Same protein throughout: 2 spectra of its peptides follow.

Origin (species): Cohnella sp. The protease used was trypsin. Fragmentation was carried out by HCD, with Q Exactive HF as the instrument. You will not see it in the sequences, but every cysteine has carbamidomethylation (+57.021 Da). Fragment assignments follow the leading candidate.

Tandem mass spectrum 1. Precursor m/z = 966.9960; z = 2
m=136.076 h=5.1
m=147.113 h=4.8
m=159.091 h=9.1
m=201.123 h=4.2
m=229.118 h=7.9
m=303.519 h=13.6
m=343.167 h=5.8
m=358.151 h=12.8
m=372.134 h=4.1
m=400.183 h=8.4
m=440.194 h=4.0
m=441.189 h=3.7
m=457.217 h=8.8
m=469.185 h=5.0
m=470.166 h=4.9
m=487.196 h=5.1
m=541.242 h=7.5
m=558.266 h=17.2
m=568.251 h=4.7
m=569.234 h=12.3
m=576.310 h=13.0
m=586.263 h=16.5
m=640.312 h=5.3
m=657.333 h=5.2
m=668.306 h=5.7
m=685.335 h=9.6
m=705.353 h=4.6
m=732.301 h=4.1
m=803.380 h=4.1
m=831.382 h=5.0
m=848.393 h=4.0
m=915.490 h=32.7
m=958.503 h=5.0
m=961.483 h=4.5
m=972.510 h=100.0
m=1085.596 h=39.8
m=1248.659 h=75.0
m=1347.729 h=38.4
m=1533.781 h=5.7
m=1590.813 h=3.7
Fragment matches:
mz,ion
576.310,y5+
705.353,y6+
915.490,y8+
972.510,y9+
1085.596,y10+
1248.659,y11+
1347.729,y12+
1590.813,y14+
229.118,b2+
400.183,b4+
586.263,b5+
685.335,b6+
848.393,b7+
961.483,b8+
568.251,b5-H2O+
569.234,b5-NH3+
668.306,b6-NH3+
201.123,a2+
558.266,a5+
657.333,a6+
358.151,int NGW
457.217,int NGWV
487.196,int ENGW
136.076,Y immonium
159.091,W immonium
Leading candidate: VENGWVYLGPLESNTRV [secure, 99%]

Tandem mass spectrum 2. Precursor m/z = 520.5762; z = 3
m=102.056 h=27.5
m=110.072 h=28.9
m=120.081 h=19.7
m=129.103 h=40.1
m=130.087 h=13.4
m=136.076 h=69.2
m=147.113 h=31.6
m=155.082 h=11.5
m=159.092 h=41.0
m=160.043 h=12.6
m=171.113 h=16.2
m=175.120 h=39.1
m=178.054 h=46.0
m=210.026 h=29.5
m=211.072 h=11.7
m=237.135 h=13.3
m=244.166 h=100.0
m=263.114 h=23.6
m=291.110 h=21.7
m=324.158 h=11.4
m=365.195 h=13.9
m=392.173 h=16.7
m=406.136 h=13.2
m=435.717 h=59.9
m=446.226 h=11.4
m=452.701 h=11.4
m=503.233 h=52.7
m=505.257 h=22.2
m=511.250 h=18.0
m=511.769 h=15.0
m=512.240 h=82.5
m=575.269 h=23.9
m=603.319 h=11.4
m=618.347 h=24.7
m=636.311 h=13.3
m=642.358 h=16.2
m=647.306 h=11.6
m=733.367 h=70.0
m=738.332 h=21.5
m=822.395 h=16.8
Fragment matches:
mz,ion
147.113,y1+
244.166,y2+
446.226,y4+
575.269,y5+
738.332,y6+
237.135,b2+
365.195,b3+
636.311,b6+
822.395,b7+
129.103,y1-H2O+
130.087,y1-NH3+
102.056,E immonium
110.072,H immonium
136.076,Y immonium
159.092,W immonium
Leading candidate: VHQVDGWYESDPK [secure, 99%]

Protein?
Ubiquinol-cytochrome c reductase iron-sulfur subunit (KB449_11080, A0ABT6TFA3, Cohnella hashimotonis).

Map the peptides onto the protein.
VHQVDGWYESDPK (81-93), VENGWVYLGPLESNTRV (161-177).

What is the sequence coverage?
Of 177 residues, they cover 30 (17%).